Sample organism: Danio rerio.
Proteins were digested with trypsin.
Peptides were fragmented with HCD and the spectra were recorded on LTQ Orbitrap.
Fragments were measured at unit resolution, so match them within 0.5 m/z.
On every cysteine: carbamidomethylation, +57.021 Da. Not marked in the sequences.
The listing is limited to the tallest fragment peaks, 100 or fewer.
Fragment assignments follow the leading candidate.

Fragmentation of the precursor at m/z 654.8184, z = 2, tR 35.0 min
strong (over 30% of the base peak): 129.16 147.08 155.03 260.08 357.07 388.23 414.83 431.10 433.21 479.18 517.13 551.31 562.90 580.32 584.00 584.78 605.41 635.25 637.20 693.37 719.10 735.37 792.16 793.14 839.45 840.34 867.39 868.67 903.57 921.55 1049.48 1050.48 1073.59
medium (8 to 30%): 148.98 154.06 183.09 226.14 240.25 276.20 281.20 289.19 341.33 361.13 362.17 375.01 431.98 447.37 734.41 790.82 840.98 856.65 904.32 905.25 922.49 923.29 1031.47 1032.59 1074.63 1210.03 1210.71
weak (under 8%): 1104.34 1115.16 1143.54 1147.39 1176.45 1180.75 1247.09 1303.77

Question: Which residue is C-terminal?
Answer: Lysine, written K.

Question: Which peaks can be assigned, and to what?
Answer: 792.16 [y7], 580.32 [y5], 693.37 [y6], 1049.48 [y9], 388.23 [b3], 260.08 [b2], 921.55 [y8], 517.13 [b4], 605.41 [y10(2+)], 129.16 [y1-18], 793.14 [y7 M+1], 1050.48 [y9 M+1], 147.08 [y1], 479.18 [y4], 1032.59 [y9-17], 289.19 [y2-18], 1031.47 [y9-18], 904.32 [y8-17], 922.49 [y8 M+1]

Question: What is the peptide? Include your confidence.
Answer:
  VCQEVITATCK [secure]

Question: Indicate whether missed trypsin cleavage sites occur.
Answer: The peptide contains none.

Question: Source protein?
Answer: ADAM metallopeptidase domain 17a (adam17a, A0A2R8Q3V6), residues 542 to 552.

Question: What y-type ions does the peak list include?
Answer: y1, y4, y5, y6, y7, y8, y9 and y10.

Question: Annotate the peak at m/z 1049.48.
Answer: m/z: 1049.48 | Ion: y9 | Description: the last 9 residues (QEVITATCK), charge 1+